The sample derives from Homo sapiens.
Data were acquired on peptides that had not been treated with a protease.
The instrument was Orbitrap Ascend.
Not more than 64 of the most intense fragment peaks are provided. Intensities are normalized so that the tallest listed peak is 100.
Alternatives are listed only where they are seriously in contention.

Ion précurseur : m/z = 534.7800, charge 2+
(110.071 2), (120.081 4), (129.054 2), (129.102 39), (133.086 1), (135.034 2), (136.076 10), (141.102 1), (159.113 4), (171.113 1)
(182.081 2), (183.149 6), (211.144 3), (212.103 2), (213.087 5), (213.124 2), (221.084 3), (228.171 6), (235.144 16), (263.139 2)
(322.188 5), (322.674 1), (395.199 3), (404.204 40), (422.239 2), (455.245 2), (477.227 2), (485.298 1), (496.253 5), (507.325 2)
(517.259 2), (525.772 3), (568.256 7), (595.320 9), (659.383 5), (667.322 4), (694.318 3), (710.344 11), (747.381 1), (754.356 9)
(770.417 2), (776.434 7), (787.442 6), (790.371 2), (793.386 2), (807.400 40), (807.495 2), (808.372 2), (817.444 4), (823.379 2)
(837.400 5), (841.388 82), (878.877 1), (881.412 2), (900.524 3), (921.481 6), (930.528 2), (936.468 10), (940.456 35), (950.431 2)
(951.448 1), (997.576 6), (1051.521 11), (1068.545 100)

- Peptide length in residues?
  Its length is 9 residues.

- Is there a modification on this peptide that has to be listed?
  Modifications to report: none.

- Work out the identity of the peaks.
  y2 at 322.188, y4 at 568.256, y5 at 667.322, y6 at 754.356, y7 at 841.388, y8 at 940.456, b2 at 228.171, y7-18 at 823.379, b2-17 at 211.144, precursor-18(2+) at 525.772, precursor at 1068.545, imm. F at 120.081

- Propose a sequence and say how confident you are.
  KVSSVMDRF
Probability correct: 0.99